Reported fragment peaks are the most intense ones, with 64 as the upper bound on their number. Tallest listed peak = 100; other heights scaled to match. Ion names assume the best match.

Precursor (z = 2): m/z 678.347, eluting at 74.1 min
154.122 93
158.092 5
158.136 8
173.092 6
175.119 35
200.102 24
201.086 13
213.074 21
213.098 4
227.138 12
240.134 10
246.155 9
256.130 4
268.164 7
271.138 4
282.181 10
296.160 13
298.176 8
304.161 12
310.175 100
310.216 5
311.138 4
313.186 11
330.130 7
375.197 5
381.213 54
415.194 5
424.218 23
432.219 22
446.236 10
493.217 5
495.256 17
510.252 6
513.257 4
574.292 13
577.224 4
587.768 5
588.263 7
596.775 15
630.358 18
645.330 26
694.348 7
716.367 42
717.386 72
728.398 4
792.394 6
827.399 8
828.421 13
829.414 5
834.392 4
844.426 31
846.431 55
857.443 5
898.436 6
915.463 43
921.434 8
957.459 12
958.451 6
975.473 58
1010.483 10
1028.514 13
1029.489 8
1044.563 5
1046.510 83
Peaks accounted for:
  158.092 y1-NH3
  175.119 y1
  246.155 y2
  271.138 internal-AQA
  296.160 b3-NH3
  313.186 b3
  375.197 y3
  424.218 b4-NH3
  446.236 y4
  495.256 b5-NH3
  513.257 y10-H2O^2+
  574.292 y5
  645.330 y6
  694.348 b7-NH3
  716.367 y7
  827.399 y8-NH3
  844.426 y8
  898.436 y9-NH3
  915.463 y9
Sequences that fit:
- QLAQAQAAQAEAR - probable
PTMs: none; Calculated mass: 1354.6953 Da; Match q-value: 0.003; Protein: GrpE protein homolog (CHLRE_14g632000v5, A0A2K3CYR7); Protein positions: 146-158; Species: Chlamydomonas reinhardtii

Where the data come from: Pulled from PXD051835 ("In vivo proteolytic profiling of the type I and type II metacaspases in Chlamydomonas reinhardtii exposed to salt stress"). The sample was obtained from Chlamydomonas reinhardtii. Recorded for this sample: material: cells; extract: N-terminal peptides enriched by strong cation exchange; mix: wild type (light label) and metacaspase mutant (heavy label). Digestion: trypsin. Acquisition details: instrument Q Exactive HF, fragmentation HCD.